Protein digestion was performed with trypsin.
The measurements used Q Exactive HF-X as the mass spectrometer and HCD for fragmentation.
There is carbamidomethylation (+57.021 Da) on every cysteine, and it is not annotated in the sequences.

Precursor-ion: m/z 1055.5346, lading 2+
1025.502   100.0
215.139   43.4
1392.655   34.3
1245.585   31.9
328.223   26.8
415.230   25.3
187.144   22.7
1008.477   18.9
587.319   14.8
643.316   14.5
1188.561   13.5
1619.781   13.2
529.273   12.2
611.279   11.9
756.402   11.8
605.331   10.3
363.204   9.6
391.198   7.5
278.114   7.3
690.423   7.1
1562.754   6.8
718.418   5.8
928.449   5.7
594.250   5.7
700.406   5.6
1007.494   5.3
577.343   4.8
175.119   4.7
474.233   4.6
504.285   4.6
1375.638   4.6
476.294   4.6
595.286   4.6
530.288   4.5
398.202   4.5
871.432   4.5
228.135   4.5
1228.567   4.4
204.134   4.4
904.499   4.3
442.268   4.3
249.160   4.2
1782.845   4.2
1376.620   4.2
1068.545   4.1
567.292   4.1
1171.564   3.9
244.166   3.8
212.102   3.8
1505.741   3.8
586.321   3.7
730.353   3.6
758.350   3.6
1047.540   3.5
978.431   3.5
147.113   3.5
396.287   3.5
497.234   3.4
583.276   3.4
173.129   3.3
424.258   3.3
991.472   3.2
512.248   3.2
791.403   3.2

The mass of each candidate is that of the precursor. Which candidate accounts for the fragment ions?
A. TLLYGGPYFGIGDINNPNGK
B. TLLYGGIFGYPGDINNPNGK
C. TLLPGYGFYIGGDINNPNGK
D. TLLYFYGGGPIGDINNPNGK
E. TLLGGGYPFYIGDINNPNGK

The answer is B, TLLYGGIFGYPGDINNPNGK.

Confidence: very strong, 99%
Peak labels: 147.11 y1 | 187.14 a2 | 204.13 y2 | 212.10 int NP | 215.14 b2 | 228.14 int IN | 278.11 int YGG | 328.22 b3 | 391.20 int LYGG | 398.20 y4-NH3 | 415.23 y4 | 497.23 int PGDIN | 512.25 y5-NH3 | 529.27 y5 | 587.32 b6-H2O | 605.33 b6 | 611.28 int PGDINN | 643.32 y6 | 690.42 a7 | 700.41 b7-H2O | 718.42 b7 | 756.40 y7 | 871.43 y8 | 904.50 b9-H2O | 928.45 y9 | 1007.49 y10-H2O | 1008.48 y10-NH3 | 1025.50 y10 | 1188.56 y11 | 1228.57 y12-NH3 | 1245.59 y12 | 1375.64 y13-NH3 | 1392.66 y13 | 1505.74 y14 | 1562.75 y15 | 1619.78 y16 | 1782.85 y17